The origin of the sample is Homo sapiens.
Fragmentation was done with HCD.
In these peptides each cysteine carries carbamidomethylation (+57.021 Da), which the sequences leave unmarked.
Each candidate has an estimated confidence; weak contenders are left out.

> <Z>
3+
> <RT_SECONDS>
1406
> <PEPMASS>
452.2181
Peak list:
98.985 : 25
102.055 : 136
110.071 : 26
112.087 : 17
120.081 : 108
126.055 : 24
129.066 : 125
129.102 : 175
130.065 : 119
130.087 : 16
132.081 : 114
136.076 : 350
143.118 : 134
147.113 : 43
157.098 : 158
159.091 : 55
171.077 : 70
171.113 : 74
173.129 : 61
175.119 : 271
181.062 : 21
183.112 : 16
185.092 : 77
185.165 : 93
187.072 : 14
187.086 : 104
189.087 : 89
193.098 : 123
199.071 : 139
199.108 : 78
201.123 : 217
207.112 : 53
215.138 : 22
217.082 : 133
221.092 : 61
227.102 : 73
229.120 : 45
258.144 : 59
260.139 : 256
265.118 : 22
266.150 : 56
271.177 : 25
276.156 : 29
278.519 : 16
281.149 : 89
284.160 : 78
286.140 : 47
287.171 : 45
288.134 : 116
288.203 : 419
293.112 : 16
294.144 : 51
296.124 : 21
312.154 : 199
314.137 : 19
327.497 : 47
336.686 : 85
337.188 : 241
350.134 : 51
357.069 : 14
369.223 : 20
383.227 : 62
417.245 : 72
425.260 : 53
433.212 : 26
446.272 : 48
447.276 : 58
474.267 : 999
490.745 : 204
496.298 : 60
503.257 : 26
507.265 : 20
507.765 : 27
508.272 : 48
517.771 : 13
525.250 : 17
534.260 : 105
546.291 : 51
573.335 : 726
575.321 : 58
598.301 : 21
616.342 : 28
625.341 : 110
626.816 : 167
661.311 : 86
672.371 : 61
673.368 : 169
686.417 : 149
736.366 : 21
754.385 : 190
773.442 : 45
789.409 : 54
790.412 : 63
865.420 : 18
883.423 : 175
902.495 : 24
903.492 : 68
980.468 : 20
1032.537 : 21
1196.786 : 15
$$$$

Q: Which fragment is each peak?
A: [(175.119, "y1"), (288.203, "y2"), (425.260, "y3"), (496.298, "y4"), (625.341, "y5"), (754.385, "y6"), (883.423, "y7"), (980.468, "y8"), (490.745, "y8++"), (327.497, "y8+++"), (534.260, "y9++"), (288.134, "b2"), (271.177, "y2-NH3"), (736.366, "y6-H2O"), (865.420, "y7-H2O"), (433.212, "y7-H2O++"), (525.250, "y9-H2O++"), (260.139, "a2"), (102.055, "imm(E)"), (110.071, "imm(H)"), (112.087, "imm(R-NH3)"), (159.091, "imm(W)")]

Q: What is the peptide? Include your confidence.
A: TWSPEEEAHLR (prob. 99%)
Looks chimeric with: VGYELKDEIER/3 at m/z 450.90, with b2 157.098, y3 417.245, y4 546.291, y5 661.311, y6 789.409, y7 902.495